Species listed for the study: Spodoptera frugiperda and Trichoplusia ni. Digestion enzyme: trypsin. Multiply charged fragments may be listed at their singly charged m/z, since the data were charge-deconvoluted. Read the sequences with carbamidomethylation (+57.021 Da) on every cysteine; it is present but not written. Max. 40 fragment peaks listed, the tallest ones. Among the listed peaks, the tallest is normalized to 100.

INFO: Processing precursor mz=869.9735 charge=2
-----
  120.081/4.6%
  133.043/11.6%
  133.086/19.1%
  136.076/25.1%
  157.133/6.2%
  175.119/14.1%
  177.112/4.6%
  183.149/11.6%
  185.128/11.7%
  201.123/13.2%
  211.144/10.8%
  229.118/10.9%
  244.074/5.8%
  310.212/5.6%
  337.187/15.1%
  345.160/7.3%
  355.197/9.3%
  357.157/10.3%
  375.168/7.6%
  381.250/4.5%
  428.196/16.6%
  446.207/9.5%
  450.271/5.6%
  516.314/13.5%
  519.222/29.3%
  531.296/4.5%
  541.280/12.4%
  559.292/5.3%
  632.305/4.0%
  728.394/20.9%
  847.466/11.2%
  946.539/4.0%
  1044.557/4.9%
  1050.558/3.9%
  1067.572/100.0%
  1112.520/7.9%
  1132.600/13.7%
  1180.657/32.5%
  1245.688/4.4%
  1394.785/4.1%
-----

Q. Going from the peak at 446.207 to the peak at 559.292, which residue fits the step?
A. Measured gap 113.085 versus residue mass 113.084: a match to leucine or isoleucine (L/I).

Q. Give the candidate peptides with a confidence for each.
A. ALCTIIPLEPDEVLR 99%

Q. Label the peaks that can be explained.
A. imm(C(cam)) at 133.04, a2 at 157.13, y1 at 175.12, int IP-CO at 183.15, b2 at 185.13, int EV-CO at 201.12, int IP at 211.14, int EV at 229.12, b3 at 345.16, int LCT-H2O at 357.16, int LCT at 375.17, b4-H2O at 428.20, b4 at 446.21, y4 at 516.31, a5 at 531.30, b5-H2O at 541.28, b5 at 559.29, y6 at 728.39, y9 at 1067.57, y10 at 1180.66, y12 at 1394.79